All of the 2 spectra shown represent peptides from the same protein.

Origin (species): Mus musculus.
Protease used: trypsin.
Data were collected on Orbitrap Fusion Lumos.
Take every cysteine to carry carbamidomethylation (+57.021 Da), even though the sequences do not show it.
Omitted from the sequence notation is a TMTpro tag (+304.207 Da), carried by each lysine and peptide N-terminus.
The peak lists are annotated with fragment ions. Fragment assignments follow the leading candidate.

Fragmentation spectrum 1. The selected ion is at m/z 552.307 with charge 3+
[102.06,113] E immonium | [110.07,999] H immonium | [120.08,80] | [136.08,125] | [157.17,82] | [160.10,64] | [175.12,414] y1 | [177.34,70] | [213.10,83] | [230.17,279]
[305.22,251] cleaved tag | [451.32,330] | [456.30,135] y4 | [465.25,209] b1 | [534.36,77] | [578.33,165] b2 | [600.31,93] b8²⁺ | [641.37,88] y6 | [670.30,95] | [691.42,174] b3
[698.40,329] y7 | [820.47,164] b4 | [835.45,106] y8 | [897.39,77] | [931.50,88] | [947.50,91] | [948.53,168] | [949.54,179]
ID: CLLEHGANPALR, 99%

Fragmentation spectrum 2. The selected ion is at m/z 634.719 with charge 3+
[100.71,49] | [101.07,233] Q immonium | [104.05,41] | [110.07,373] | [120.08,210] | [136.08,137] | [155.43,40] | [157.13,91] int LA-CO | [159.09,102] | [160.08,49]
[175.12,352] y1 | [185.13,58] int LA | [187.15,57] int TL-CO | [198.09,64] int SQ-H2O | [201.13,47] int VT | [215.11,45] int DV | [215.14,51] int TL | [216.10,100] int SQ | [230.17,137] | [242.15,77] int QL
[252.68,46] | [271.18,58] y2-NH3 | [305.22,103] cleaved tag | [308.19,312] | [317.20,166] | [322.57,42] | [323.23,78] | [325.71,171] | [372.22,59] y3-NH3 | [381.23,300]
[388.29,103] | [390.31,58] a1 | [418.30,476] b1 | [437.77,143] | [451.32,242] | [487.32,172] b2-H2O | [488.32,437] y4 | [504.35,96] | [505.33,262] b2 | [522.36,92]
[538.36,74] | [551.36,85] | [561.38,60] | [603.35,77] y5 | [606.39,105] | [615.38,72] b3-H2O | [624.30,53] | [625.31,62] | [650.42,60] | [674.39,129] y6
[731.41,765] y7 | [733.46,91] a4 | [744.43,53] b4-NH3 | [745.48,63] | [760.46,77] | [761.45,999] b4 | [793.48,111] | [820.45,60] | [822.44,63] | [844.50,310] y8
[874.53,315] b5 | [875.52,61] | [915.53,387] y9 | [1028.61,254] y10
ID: LSQQLLALGADVTLR, 99%

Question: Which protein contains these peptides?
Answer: CAP-Gly domain-containing linker protein 3 (Clip3, B9EHT4).

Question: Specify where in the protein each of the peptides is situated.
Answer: LSQQLLALGADVTLR (142-156), CLLEHGANPALR (216-227).

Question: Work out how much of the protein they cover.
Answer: They cover 27 of 547 residues (5%).